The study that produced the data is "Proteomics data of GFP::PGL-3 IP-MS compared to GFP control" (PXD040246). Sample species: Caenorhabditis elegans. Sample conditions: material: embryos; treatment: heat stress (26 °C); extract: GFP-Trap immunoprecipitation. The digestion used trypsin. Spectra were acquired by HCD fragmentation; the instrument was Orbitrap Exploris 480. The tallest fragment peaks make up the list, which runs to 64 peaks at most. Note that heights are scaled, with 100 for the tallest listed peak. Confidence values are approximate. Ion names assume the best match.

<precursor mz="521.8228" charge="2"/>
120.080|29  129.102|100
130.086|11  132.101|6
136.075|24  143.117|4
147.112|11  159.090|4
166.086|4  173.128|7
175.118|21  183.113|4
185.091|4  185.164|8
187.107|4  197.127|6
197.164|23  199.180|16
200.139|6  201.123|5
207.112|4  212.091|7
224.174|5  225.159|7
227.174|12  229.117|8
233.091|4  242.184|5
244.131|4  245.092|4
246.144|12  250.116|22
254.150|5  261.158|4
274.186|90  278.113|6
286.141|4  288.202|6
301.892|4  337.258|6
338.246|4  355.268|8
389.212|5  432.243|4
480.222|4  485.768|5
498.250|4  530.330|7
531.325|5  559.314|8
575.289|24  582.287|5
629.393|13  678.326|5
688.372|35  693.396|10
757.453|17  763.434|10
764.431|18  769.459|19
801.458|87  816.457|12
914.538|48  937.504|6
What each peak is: 175.12 is y1, 274.19 is y2, 389.21 is y3, 575.29 is y4, 688.37 is y5, 801.46 is y6, 914.54 is y7, 242.18 is b2, 355.27 is b3, 769.46 is b6, 224.17 is b2-H2O, 225.16 is b2-NH3, 337.26 is b3-H2O, 338.25 is b3-NH3, 199.18 is internal LL-CO, 227.17 is internal LL, 159.09 is imm. W
Candidate: KLLIWDVR (almost certain, 99%)
PTMs: none | Elemental formula: C50H83N13O11 | Error: -2.4 ppm | Explained intensity: 45% | Bonds covered: 7 of 7 | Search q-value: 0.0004 | Protein: Probable histone-binding protein lin-53 (lin-53, P90916) | Protein positions: 246-253